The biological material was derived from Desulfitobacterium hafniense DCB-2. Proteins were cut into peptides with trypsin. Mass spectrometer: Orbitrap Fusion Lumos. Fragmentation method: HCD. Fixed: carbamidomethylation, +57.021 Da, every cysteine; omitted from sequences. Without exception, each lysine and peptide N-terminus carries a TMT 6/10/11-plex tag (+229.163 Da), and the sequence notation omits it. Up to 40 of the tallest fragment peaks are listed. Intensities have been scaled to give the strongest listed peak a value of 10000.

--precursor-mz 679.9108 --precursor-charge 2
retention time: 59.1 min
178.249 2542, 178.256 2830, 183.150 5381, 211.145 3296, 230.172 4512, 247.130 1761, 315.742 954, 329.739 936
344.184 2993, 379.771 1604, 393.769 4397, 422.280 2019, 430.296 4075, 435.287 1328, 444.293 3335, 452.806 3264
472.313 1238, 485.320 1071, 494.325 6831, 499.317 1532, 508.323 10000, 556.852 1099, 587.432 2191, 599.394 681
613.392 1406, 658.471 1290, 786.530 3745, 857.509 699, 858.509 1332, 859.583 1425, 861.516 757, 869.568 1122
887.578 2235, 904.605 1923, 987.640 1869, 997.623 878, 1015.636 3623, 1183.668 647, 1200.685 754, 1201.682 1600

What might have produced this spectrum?
KAQTQPLD (prob. 0.99)

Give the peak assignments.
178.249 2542 unassigned, 178.256 2830 unassigned, 183.150 5381 int(PL-CO), 211.145 3296 int(PL), 230.172 4512 tag ion, 247.130 1761 y2, 315.742 954 unassigned, 329.739 936 unassigned
344.184 2993 y3, 379.771 1604 unassigned, 393.769 4397 unassigned, 422.280 2019 unassigned, 430.296 4075 unassigned, 435.287 1328 b4-H2O²⁺, 444.293 3335 b4²⁺, 452.806 3264 unassigned
472.313 1238 unassigned, 485.320 1071 unassigned, 494.325 6831 unassigned, 499.317 1532 b5-H2O²⁺, 508.323 10000 b5²⁺, 556.852 1099 b6²⁺, 587.432 2191 b1, 599.394 681 unassigned
613.392 1406 b7²⁺, 658.471 1290 b2, 786.530 3745 b3, 857.509 699 unassigned, 858.509 1332 unassigned, 859.583 1425 a4, 861.516 757 unassigned, 869.568 1122 b4-H2O
887.578 2235 b4, 904.605 1923 unassigned, 987.640 1869 a5, 997.623 878 b5-H2O, 1015.636 3623 b5, 1183.668 647 unassigned, 1200.685 754 unassigned, 1201.682 1600 unassigned

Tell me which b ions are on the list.
b1, b2, b3, b4, b5, b6 and b7.

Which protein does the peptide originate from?
Glycine--tRNA ligase beta subunit (glyS, B8FUJ0), residues 596 to 603.